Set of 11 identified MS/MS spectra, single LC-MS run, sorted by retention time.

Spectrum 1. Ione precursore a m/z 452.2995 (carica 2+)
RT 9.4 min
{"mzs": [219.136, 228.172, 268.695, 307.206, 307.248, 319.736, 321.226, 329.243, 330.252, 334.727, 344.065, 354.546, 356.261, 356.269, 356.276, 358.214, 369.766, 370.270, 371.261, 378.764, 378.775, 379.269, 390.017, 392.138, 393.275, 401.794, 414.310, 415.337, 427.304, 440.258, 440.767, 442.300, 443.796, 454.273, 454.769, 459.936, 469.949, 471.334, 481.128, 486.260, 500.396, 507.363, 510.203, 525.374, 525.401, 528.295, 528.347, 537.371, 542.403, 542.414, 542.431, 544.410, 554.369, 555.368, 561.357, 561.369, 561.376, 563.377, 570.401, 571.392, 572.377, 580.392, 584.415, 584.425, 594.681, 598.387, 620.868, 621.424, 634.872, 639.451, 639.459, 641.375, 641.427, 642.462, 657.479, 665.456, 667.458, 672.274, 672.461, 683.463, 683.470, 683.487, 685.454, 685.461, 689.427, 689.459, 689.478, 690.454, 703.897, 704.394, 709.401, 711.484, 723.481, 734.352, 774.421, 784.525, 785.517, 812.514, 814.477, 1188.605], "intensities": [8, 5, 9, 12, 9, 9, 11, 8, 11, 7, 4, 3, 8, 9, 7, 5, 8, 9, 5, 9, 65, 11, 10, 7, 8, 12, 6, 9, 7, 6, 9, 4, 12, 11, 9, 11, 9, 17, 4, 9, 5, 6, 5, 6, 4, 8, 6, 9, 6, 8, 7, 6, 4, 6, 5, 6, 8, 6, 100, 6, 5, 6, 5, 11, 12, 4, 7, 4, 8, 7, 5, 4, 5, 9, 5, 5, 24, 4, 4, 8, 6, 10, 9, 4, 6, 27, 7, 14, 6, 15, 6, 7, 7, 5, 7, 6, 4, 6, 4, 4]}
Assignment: TLKKTLVT [90%]
Mods: none
Error: +4.8 ppm
Backbone bonds with an ion: 6 of 7
Observed mass: 902.584 Da
Annotated peaks: 219.136: y2 | 334.727: b6-NH3++ | 471.334: b4 | 554.369: b5-H2O | 561.357: y5 | 572.377: b5 | 667.458: b6-H2O | 685.461: b6 | 689.459: y6 | 784.525: b7 | 785.517: y7-NH3

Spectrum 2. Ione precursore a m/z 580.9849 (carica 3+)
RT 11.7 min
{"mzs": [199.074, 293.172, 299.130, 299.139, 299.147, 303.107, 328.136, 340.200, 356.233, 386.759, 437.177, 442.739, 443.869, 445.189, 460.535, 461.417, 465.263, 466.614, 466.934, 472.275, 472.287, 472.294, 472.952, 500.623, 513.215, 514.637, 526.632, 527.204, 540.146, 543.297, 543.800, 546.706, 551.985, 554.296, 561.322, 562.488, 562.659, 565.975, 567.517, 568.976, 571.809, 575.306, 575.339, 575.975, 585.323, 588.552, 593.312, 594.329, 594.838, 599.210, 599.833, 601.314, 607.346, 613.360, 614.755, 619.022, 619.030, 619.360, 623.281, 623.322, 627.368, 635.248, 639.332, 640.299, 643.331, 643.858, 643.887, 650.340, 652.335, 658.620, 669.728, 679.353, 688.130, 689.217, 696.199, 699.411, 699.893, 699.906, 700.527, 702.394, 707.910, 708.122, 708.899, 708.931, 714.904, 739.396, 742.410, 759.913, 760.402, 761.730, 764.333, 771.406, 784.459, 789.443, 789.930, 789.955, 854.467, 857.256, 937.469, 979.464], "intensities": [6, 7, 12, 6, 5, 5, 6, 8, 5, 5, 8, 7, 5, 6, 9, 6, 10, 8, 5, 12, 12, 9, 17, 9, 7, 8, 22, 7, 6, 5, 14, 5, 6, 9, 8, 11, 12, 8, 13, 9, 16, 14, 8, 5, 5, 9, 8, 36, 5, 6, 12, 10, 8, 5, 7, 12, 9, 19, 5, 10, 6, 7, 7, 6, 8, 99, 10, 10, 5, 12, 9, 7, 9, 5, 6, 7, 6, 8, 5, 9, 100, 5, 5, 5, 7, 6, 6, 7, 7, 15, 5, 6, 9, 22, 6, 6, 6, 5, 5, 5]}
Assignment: YYKVDENGKISRLR [90%]
Mods: none
Error: +0.6 ppm
Backbone bonds with an ion: 6 of 13
Observed mass: 1739.933 Da
Annotated peaks: 299.139: a2 | 386.759: y6++ | 472.275: y12+++ | 472.294: y8++ | 526.632: y13+++ | 554.296: b4 | 575.306: p-NH3+++ | 585.323: y10-H2O++ | 594.329: y10++ | 643.858: y11++ | 707.910: y12++ | 789.443: y13++

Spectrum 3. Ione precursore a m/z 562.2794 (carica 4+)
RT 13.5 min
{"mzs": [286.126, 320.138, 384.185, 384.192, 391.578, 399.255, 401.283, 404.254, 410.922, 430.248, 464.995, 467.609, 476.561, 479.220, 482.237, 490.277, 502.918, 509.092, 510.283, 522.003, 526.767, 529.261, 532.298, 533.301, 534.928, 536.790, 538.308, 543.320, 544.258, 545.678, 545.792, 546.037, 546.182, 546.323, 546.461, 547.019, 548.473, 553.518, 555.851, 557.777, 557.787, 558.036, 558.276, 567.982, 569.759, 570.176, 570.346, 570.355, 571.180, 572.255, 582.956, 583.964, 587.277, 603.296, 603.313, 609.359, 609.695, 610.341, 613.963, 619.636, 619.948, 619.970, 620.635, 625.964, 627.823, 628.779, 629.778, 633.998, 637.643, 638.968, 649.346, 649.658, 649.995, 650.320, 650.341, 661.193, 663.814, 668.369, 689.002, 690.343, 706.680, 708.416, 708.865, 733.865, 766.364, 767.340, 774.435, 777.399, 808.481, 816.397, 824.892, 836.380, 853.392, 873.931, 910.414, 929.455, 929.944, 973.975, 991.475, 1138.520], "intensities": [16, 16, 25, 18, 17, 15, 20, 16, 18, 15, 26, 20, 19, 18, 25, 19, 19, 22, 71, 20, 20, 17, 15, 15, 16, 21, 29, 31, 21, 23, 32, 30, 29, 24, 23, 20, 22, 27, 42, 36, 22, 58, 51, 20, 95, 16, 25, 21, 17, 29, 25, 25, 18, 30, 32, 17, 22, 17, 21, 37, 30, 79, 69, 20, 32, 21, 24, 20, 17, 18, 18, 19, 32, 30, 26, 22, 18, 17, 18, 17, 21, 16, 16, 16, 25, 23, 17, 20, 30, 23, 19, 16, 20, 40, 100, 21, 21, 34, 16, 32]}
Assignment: QTAAQVGRPQAPMGSYQRHY [90%]
Mods: none
Error: +3.3 ppm
Backbone bonds with an ion: 9 of 19
Observed mass: 2245.088 Da
Annotated peaks: 482.237: b5-H2O | 510.283: b10-H2O++ | 545.792: b11-H2O++ | 557.777: p-H2O++++ | 569.759: y9++ | 582.956: y15+++ | 603.296: y4 | 603.313: b12++ | 689.002: b19+++ | 706.680: y19+++ | 766.364: y5 | 836.380: y6-NH3 | 853.392: y6 | 873.931: y15++ | 910.414: y7 | 929.455: y16-NH3++ | 1138.520: y9

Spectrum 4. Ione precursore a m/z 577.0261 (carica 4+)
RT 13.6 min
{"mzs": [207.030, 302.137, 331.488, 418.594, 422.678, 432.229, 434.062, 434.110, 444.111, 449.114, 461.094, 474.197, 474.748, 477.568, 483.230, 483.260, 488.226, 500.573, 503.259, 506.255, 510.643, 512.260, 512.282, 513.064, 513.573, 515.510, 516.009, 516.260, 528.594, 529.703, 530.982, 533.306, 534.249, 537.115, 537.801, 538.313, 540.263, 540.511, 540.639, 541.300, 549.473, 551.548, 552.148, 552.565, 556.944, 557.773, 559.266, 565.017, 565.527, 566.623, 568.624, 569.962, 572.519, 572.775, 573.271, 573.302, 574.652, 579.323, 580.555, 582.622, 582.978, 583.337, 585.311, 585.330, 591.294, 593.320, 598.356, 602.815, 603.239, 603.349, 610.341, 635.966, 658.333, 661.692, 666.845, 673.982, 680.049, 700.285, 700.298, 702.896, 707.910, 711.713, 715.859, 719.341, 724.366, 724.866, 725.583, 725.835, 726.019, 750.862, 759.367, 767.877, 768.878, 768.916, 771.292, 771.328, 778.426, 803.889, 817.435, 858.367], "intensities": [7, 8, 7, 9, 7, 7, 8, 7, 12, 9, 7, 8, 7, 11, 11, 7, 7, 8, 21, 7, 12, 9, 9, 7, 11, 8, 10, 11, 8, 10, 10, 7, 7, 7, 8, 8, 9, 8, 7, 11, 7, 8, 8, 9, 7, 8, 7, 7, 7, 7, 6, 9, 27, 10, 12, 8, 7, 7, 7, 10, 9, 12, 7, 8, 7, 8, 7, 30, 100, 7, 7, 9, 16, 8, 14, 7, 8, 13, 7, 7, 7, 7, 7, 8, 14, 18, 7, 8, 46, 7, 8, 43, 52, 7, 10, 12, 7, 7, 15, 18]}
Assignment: (+42.01)-SDSRDPASDQMKQWKEQRA [99%]
Mods: acetylation on the N-terminus
Error: +8.7 ppm
Backbone bonds with an ion: 10 of 18
Observed mass: 2304.075 Da
Annotated peaks: 474.197: int. DSRD | 503.259: y4 | 512.260: y12+++ | 516.009: y17++++ | 516.260: int. QMKQ | 572.519: p-H2O++++ | 572.775: p-NH3++++ | 602.815: y9++ | 603.239: b5 | 658.333: y10-NH3++ | 666.845: y10++ | 700.285: b6 | 715.859: y11-NH3++ | 724.366: y11++ | 724.866: y11++ isotope | 726.019: y18+++ | 759.367: y12-NH3++ | 767.877: y12++ | 771.328: b7 | 817.435: y6 | 858.367: b8

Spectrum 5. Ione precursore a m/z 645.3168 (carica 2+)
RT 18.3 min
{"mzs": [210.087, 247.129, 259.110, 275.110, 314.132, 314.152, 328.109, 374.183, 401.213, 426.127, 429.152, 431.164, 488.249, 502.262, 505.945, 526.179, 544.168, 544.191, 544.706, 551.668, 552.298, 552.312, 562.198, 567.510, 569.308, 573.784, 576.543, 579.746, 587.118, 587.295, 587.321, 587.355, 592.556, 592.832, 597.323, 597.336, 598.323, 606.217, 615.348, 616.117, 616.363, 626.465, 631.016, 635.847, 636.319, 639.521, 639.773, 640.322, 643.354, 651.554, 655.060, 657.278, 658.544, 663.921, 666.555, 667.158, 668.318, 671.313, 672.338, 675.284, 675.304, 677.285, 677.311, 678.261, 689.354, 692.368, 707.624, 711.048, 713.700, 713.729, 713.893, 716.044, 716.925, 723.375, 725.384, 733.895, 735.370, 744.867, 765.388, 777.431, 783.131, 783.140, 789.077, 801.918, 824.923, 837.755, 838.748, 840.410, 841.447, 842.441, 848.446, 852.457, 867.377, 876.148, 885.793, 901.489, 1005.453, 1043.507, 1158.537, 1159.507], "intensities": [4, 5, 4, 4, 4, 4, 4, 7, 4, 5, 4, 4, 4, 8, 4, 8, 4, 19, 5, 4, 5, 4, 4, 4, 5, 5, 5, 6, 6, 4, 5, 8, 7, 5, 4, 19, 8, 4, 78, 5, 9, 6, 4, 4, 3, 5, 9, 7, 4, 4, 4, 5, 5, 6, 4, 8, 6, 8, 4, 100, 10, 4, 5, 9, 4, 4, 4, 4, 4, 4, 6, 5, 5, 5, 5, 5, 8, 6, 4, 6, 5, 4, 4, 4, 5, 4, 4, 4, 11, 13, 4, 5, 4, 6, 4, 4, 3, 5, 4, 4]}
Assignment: KNSATIPESDDL [99%]
Mods: none
Error: +3.4 ppm
Backbone bonds with an ion: 6 of 11
Observed mass: 1288.619 Da
Annotated peaks: 247.129: y2 | 401.213: b4 | 502.262: b5 | 544.191: int. PESDD | 587.355: a6 | 597.336: b6-H2O | 598.323: b6-NH3 | 615.348: b6 | 636.319: p-H2O++ | 657.278: y6-H2O | 675.284: y6 | 841.447: b8 | 1043.507: b10 | 1158.537: b11

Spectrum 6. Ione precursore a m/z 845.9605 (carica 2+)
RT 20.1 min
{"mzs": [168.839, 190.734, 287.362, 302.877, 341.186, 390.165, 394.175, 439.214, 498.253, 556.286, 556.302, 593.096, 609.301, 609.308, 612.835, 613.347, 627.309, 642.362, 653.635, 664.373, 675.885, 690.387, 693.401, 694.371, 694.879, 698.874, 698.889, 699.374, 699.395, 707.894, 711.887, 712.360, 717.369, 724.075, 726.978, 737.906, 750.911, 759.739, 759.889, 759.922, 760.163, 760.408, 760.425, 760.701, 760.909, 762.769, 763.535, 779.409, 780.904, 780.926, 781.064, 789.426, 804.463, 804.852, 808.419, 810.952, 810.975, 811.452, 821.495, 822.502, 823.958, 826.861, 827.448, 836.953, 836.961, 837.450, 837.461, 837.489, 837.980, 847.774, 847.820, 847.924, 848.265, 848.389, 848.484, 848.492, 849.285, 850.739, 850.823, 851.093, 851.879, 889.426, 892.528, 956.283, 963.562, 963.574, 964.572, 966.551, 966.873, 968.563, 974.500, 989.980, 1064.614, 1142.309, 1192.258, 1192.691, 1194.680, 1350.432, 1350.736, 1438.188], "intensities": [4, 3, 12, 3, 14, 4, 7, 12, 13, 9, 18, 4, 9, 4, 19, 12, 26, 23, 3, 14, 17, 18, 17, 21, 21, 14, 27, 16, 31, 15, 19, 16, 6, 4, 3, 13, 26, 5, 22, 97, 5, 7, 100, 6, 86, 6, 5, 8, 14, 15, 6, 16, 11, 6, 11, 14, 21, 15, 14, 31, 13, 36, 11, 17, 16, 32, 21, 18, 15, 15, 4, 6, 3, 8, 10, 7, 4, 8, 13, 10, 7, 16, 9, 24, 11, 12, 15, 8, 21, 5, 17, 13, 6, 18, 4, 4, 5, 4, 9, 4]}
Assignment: ATPASAQTAAKREIYL [99%]
Mods: none
Error: +0.9 ppm
Backbone bonds with an ion: 9 of 15
Observed mass: 1689.906 Da
Annotated peaks: 341.186: b4 | 609.301: b7-H2O | 627.309: b7 | 675.885: y12++ | 693.401: y5 | 698.874: b14++ | 699.374: b14++ isotope | 750.911: y14-H2O++ | 759.922: y14++ | 760.425: y14++ isotope | 804.463: y6-NH3 | 821.495: y6 | 836.953: p-H2O++ | 837.450: p-NH3++ | 837.461: p-H2O++ isotope | 892.528: y7 | 963.562: y8 | 1064.614: y9 | 1192.691: y10 | 1350.736: y12

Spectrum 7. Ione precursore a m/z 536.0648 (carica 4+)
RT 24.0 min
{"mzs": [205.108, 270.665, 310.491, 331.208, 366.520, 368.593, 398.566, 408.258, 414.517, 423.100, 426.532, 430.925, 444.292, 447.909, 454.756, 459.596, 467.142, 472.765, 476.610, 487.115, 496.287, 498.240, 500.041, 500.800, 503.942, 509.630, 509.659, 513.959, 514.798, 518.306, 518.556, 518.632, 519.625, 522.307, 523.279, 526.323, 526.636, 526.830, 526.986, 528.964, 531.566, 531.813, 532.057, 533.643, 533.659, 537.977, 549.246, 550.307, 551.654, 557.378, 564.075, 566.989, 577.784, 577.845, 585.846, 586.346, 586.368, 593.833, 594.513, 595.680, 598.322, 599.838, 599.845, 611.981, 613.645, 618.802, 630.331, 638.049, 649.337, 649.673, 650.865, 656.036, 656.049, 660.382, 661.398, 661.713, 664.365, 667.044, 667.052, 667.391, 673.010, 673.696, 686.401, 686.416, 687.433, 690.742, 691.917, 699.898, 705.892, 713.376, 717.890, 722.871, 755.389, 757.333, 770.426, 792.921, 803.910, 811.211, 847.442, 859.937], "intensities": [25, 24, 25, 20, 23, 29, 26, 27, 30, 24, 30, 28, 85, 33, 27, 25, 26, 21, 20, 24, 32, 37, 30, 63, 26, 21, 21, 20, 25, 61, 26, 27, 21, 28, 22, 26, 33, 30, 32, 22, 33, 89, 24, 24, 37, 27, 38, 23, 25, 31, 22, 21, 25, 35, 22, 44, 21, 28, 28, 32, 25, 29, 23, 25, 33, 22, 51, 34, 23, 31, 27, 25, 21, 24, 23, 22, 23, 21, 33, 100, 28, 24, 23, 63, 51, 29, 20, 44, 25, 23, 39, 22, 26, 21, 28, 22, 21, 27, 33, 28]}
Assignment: AASKEKKLDQVEKELLRVG [99%]
Mods: none
Error: +4.0 ppm
Backbone bonds with an ion: 13 of 18
Observed mass: 2140.230 Da
Annotated peaks: 331.208: y3 | 444.292: y4 | 509.630: y13+++ | 528.964: b14+++ | 531.566: p-H2O++++ | 531.813: p-NH3++++ | 550.307: b10++ | 557.378: y5 | 585.846: y10++ | 598.322: b6-NH3 | 599.845: b11++ | 638.049: y16+++ | 664.365: b12++ | 667.052: y17+++ | 686.416: y6 | 690.742: y18+++ | 699.898: y12++ | 792.921: b14++

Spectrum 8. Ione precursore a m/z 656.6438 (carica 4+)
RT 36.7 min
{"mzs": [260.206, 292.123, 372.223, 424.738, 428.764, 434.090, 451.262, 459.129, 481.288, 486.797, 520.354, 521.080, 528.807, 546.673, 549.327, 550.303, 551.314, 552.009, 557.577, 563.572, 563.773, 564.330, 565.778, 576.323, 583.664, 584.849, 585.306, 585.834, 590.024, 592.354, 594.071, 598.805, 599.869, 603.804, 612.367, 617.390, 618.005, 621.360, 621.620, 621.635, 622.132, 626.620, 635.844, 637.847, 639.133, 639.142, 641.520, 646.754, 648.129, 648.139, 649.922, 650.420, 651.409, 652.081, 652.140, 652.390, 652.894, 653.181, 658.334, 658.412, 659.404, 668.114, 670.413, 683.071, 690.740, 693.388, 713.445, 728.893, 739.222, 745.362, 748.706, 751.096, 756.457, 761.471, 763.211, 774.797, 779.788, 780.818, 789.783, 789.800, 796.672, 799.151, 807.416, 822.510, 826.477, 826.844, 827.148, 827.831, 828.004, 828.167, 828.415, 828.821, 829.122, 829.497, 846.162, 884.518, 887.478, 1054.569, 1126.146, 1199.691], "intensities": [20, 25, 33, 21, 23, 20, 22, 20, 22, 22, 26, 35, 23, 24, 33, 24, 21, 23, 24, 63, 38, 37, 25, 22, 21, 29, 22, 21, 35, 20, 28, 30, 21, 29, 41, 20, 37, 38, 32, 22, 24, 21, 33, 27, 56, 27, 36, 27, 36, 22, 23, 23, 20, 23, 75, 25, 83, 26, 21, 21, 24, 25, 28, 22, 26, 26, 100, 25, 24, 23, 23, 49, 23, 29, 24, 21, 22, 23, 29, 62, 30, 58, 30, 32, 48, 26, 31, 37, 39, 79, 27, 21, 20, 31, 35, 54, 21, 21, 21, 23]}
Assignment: AASKEKKLDQVEKELLRVGQLLK [90%]
Mods: none
Error: +1.1 ppm
Backbone bonds with an ion: 9 of 22
Observed mass: 2622.546 Da
Annotated peaks: 372.223: b7++ | 428.764: b8++ | 520.354: y9++ | 550.303: b10++ | 590.024: y15+++ | 652.140: p-H2O++++ | 652.390: p-NH3++++ | 670.413: y17+++ | 713.445: y12++ | 751.096: b20+++ | 826.477: b22+++ | 827.831: y21+++ | 828.167: y21+++ isotope | 884.518: y15++ | 1126.146: b20++

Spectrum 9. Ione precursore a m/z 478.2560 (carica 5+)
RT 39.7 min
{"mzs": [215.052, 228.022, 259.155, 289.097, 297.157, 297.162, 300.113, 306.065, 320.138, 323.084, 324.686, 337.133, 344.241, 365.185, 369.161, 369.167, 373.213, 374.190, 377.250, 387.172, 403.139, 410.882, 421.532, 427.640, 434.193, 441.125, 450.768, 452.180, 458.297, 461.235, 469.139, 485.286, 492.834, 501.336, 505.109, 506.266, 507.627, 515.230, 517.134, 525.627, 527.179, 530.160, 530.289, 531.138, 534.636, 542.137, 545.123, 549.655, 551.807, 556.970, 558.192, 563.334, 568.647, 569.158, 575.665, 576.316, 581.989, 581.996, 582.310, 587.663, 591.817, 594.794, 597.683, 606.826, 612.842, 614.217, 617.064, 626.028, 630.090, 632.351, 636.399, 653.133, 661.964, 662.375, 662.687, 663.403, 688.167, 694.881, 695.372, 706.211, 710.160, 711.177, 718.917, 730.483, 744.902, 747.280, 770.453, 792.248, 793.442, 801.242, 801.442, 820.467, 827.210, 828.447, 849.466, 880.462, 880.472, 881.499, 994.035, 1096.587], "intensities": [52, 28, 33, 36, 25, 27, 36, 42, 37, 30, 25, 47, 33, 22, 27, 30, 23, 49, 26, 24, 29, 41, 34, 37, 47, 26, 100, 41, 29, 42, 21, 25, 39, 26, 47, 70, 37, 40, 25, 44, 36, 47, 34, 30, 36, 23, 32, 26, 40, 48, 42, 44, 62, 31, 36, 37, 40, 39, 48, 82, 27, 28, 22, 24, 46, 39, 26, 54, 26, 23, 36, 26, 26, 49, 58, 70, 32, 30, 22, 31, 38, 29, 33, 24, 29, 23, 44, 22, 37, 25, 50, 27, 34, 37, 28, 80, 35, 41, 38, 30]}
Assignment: MSPAQLGTTIYKEFEKRKM(+15.99)L [90%]
Mods: oxidation on M19
Error: +2.0 ppm
Backbone bonds with an ion: 8 of 19
Observed mass: 2386.244 Da
Annotated peaks: 369.161: b4-H2O | 387.172: b4 | 515.230: b5 | 534.636: y12+++ | 563.334: y4 | 612.842: y9++ | 801.442: y12++ | 820.467: y6 | 880.472: y14++ | 1096.587: y8

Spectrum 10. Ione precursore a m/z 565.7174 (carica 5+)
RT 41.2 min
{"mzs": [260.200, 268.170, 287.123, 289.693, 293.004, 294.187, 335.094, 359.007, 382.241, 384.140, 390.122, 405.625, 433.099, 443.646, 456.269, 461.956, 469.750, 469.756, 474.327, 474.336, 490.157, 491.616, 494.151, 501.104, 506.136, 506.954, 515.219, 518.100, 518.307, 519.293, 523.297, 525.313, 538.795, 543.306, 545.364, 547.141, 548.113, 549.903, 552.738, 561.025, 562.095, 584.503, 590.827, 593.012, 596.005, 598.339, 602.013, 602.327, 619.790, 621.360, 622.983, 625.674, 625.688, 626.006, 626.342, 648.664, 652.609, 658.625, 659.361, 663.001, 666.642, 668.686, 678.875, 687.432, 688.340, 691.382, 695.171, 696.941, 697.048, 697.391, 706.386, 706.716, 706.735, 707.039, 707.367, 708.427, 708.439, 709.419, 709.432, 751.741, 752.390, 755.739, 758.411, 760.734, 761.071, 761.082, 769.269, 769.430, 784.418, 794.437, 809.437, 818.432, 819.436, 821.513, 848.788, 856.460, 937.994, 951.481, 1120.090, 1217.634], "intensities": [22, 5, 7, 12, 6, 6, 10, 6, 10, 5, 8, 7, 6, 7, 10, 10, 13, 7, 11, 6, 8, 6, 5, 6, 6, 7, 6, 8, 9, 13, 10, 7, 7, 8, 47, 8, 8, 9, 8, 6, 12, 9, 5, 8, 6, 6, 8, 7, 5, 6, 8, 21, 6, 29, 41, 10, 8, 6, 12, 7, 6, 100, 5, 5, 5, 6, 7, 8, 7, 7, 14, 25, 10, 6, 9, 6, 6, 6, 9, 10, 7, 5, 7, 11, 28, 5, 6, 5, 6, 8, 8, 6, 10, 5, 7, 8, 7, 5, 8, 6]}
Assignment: AKRPELRNYFRSQIDELYATIKI [90%]
Mods: none
Error: +3.9 ppm
Backbone bonds with an ion: 8 of 22
Observed mass: 2823.551 Da
Annotated peaks: 260.200: y2 | 474.327: y4 | 506.954: b12+++ | 545.364: y5 | 625.674: b15+++ | 626.006: b15+++ isotope | 626.342: b15+++ 2nd isotope | 668.686: b16+++ | 697.391: y12++ | 706.386: b17+++ | 706.716: b17+++ isotope | 708.427: y6 | 760.734: b18+++ | 761.071: b18+++ isotope | 784.418: b19+++ | 821.513: y7 | 937.994: b15++ | 1217.634: b20-H2O++

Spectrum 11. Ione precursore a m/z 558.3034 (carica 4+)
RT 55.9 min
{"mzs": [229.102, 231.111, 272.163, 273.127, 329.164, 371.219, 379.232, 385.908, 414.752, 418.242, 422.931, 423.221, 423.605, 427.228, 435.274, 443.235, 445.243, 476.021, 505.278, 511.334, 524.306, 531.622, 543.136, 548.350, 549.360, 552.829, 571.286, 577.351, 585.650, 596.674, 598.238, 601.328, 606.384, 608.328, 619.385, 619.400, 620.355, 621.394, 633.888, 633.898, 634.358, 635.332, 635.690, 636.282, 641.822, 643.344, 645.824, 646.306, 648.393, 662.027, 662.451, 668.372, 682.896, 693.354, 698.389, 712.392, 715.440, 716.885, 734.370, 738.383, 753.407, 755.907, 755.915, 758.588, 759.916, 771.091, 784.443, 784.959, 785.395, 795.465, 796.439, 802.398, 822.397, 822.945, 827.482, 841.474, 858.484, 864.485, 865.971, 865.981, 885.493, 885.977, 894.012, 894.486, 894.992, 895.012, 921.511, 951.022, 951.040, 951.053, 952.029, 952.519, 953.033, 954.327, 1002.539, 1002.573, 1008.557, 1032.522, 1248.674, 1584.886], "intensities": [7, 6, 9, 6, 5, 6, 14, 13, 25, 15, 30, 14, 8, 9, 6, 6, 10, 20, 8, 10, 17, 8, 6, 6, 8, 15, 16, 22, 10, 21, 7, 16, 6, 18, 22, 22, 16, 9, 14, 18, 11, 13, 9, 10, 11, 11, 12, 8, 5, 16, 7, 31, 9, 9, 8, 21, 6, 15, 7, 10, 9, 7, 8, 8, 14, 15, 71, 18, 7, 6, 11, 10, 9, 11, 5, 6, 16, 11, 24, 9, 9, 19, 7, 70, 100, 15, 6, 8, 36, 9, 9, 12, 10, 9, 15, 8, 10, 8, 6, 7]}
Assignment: PMTLGYWDIRGLAHAIRLF [99%]
Mods: none
Error: -1.6 ppm
Backbone bonds with an ion: 12 of 18
Observed mass: 2229.184 Da
Annotated peaks: 229.102: b2 | 272.163: int. TLG | 418.242: y3-NH3 | 422.931: y11+++ | 435.274: y3 | 443.235: b4 | 476.021: y16++++ | 548.350: y4 | 577.351: y10++ | 619.400: y5 | 633.898: y11++ | 634.358: y16+++ | 645.824: b11++ | 682.896: y12-NH3++ | 693.354: b12-H2O++ | 784.443: y13++ | 827.482: y7 | 865.981: y14++ | 885.493: y15-H2O++ | 885.977: y15-NH3++ | 894.486: y15++ | 894.992: y15++ isotope | 951.022: y16++

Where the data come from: The origin of the sample is Mus musculus. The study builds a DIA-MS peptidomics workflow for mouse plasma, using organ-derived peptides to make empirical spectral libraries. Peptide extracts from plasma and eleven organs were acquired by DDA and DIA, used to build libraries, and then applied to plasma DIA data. Sample details: material: liver; extract: endogenous peptide extract. Keep in mind that nobody digested this sample with a protease before measuring it. MS used: timsTOF HT.